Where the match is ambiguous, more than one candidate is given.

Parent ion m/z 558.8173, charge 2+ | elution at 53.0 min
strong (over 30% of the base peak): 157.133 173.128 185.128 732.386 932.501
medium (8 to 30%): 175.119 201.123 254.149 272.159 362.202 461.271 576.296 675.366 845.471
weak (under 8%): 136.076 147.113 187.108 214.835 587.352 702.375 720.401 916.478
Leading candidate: ALSIGVDVGGTK
Assignment confidence: 99%
PTMs: none; Elemental formula: C48H85N13O17; Monoisotopic mass: 1115.6186 Da; Intensity explained: 89%; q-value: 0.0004
Fragment annotation: 147.113 -> y1; 157.133 -> a2; 173.128 -> internal LS-28; 185.128 -> b2; 201.123 -> internal LS; 254.149 -> b3-18; 272.159 -> b3; 362.202 -> y4; 461.271 -> y5; 576.296 -> y6; 675.366 -> y7; 732.386 -> y8; 845.471 -> y9; 932.501 -> y10

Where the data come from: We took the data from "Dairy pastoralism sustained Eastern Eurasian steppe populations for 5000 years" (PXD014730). Enzymatic digestion was performed using trypsin. The instrument in this experiment was Q Exactive.